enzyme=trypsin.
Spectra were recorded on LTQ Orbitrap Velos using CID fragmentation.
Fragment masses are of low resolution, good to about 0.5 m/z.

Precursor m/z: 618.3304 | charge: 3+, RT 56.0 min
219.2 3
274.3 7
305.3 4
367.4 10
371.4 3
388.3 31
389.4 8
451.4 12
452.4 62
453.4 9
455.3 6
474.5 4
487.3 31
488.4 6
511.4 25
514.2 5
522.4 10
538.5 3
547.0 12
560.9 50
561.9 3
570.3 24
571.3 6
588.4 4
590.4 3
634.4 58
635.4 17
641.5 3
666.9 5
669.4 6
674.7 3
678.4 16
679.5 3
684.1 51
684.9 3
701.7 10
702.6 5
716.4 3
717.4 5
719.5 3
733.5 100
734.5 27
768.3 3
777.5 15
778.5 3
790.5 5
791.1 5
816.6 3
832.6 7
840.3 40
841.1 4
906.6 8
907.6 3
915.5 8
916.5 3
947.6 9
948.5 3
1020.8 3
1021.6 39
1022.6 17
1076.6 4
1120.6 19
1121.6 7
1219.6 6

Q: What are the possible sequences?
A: [iTRAQ8plex]-FPEVEDVVM[Oxidation]VNVR
Confidence: confident, 99%

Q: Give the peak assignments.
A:
mz,ion
274.3,y2
367.4,y6(2+)
388.3,y3
389.4,y3 isotope
452.4,b1
453.4,b1 isotope
474.5,y8(2+)
487.3,y4
488.4,y4 isotope
511.4,b6(2+)
560.9,b7(2+)
588.4,y10(2+)
634.4,y5
635.4,y5 isotope
678.4,b3
679.5,b3 isotope
684.1,b9(2+)
701.7,y12(2+)
733.5,y6 or b10(2+)
777.5,b4
778.5,b4 isotope
790.5,b11(2+)
832.6,y7
840.3,b12(2+)
906.6,b5
907.6,b5 isotope
947.6,y8
948.5,y8 isotope
1021.6,b6
1022.6,b6 isotope
1076.6,y9
1120.6,b7
1121.6,b7 isotope
1219.6,b8